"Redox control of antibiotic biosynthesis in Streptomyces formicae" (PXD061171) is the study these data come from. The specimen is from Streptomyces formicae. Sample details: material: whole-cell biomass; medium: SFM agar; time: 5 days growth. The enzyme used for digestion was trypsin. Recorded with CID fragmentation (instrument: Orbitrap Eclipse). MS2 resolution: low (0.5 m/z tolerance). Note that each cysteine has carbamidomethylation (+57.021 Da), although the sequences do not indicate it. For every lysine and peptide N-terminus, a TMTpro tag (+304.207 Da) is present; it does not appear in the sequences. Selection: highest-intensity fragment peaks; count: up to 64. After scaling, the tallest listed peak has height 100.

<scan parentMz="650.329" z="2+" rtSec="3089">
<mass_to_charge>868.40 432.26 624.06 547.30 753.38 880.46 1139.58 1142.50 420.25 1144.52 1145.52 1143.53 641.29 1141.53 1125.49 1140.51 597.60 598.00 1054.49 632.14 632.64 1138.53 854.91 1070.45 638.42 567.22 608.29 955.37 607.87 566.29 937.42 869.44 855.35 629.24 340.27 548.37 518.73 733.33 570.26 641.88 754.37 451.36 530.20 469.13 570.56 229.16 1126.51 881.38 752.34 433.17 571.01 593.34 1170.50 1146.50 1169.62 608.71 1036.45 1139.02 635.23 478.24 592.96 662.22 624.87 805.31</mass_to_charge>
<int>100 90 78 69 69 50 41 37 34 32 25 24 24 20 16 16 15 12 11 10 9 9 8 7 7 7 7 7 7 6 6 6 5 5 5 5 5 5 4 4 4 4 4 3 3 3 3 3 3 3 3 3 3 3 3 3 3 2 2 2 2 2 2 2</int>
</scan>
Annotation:
- y4, 432.26
- y5 +D, 547.30
- y6 +D, 662.22
- y7 +A, 733.33
- y8 +F, 880.46
- b1 +D, 420.25
- b2 +F, 567.22
- b3 +A, 638.42
- b4 +D, 753.38
- b5 +D, 868.40
- b6 +S, 955.37
- b7 +V, 1054.49
- b8 +A, 1125.49
- y2-NH3, 229.16
- y5-NH3, 530.20
- b6-H2O, 937.42
- b7-H2O, 1036.45
- parent-H2O 2+, 641.29
- y4 13C, 433.17
- y5 13C, 548.37
- b4 13C, 754.37
- b5 13C, 869.44
- y8 13C, 881.38
- b8 13C, 1126.51
Call: DFADDSVAR
Match probability: 0.99
Mods: only the fixed ones; Molecular formula: C49[13C]7H87N13[15N]2O20; Explained intensity: 55%; Bond coverage: 8 of 8; Protein's organism: Streptomyces formicae; Residues whose order the peaks leave open: none